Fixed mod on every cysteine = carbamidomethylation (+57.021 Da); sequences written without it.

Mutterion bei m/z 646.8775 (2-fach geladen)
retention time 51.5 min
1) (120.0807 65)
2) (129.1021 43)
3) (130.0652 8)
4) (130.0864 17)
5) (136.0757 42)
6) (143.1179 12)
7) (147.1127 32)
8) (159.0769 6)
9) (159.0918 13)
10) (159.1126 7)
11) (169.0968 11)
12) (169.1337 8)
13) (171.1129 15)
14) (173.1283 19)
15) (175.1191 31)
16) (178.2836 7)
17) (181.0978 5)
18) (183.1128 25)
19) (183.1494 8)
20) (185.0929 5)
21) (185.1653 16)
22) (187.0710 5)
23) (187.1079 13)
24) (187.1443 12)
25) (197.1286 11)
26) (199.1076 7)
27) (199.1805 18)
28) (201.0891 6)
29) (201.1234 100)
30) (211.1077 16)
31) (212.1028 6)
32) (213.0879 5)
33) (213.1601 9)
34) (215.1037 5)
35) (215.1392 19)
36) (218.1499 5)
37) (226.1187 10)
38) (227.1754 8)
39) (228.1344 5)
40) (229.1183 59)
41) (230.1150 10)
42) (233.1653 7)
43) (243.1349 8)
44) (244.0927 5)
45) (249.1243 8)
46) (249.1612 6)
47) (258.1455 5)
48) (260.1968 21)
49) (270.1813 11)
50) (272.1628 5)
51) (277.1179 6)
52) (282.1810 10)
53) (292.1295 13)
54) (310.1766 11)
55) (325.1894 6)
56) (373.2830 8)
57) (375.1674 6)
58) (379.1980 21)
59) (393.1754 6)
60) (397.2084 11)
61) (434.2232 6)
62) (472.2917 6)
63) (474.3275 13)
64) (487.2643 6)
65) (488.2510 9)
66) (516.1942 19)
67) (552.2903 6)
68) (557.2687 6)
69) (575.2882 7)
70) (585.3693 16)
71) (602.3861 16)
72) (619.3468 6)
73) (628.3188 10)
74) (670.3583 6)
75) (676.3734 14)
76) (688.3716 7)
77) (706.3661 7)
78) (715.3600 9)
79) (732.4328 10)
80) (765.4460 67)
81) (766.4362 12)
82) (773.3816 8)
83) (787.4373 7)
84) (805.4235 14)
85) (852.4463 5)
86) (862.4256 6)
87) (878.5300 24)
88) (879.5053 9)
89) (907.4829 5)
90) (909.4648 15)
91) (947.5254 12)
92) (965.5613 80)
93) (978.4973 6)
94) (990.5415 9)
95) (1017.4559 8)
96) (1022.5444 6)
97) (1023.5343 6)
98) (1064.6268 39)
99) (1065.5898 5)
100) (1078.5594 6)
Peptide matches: {"EVVSLYQTLIK": "99%"}
Mods: none | Elemental formula: C60H101N13O18 | Calculated mass: 1291.7388 Da | Precursor error: +1.3 ppm | Matched intensity: 44% | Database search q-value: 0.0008 | Order not shown by the fragments: E1-V2
Assigned peaks: 129.1021: y1-H2O, 130.0864: y1-NH3, 136.0757: imm Y, 147.1127: y1, 201.1234: a2, 211.1077: b2-H2O, 229.1183: b2, 260.1968: y2, 310.1766: b3-H2O, 373.2830: y3, 375.1674: int. YQT-H2O, 393.1754: int. YQT, 397.2084: b4-H2O, 474.3275: y4, 585.3693: y5-NH3, 602.3861: y5, 765.4460: y6, 878.5300: y7, 965.5613: y8, 1064.6268: y9

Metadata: The proteins underwent trypsin digestion. The peptides were measured on Orbitrap Fusion Lumos.